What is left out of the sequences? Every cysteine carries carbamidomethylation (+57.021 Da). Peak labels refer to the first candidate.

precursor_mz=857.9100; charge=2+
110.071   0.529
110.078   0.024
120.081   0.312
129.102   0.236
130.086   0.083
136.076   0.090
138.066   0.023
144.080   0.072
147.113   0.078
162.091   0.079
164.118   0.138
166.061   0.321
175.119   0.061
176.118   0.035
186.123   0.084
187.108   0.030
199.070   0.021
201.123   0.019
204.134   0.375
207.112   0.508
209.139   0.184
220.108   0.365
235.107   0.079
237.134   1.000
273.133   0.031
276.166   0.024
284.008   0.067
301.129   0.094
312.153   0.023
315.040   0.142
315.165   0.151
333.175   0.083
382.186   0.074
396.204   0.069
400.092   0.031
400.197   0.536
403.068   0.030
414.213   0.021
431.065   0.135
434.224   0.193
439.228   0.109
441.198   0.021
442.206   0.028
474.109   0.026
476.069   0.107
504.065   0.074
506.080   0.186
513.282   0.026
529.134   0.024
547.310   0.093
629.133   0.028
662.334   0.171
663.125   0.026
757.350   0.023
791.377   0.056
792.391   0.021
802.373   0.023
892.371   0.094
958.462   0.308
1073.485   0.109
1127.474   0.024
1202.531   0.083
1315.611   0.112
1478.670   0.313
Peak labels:
237.134 → b(2)
400.197 → b(3)
110.071 → imm. H
207.112 → internal SF-CO
1478.670 → y(12)
120.081 → imm. F
958.462 → y(8)
209.139 → a(2)
1315.611 → y(11)
439.228 → y(3)
1073.485 → y(9)
301.129 → internal HY
136.076 → imm. Y
1202.531 → y(10)
235.107 → internal SF
382.186 → b(3)-H2O
175.119 → y(1)
273.133 → internal HY-CO
513.282 → b(4)
276.166 → y(2)
757.350 → b(6)
802.373 → y(6)
414.213 → internal HYL
Plausible peptides: {"VHYLEDVGSFEYTR": "90%"}
Mods: none
Calculated mass: 1713.7999 Da
Error: +3.3 ppm
Explained intensity: 54%
Bond coverage: 9 of 13

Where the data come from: Organism(s): Homo sapiens. Fragmentation was done with HCD.